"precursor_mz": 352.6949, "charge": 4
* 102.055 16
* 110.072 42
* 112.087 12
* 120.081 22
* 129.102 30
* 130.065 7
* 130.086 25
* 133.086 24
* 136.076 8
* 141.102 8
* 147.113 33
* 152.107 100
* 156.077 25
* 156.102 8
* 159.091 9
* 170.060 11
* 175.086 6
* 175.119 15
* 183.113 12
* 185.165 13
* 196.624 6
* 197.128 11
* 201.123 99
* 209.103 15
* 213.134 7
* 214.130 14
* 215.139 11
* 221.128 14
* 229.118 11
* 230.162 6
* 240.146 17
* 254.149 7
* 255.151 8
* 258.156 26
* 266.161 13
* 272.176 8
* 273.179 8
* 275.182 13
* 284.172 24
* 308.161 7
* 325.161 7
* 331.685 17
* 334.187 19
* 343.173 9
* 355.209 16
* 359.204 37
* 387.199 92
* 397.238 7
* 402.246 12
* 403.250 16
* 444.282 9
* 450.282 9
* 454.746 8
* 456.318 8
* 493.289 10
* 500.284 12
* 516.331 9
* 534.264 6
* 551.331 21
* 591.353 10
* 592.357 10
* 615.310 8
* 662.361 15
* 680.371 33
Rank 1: RTELDIEK(cr)AHK
Match probability: 99%
Mods: crotonylation on K8
Elemental formula: C61H102N18O20
Calculated monoisotopic mass: 1406.7518 Da
Precursor mass error: -0.9 ppm
Share of listed intensity explained: 45%
Backbone bonds with an ion: 9 of 10
Taxon: Escherichia coli
Observed mass: 1406.750 Da
Fragment matches:
102.055 immonium E
110.072 immonium H
112.087 immonium R-NH3
129.102 y1-H2O
130.086 y1-NH3
147.113 y1
230.162 a2
240.146 b2-H2O
258.156 b2
266.161 y2-H2O
284.172 y2
308.161 b5²⁺
331.685 y5-H2O²⁺
355.209 y3
359.204 a3
387.199 b3
454.746 y7²⁺
500.284 b4
534.264 int(EK(cr)AH)
551.331 y4
615.310 b5
662.361 y5-H2O
680.371 y5

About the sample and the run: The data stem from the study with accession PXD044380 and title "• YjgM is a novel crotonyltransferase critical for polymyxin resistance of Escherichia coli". The sample comes from Escherichia coli. Conditions of this sample: material: whole-cell protein; genotype: wild type; extract: crotonyl-lysine peptide enrichment. The digestion used trypsin. Instrument: Q Exactive; fragmentation: HCD.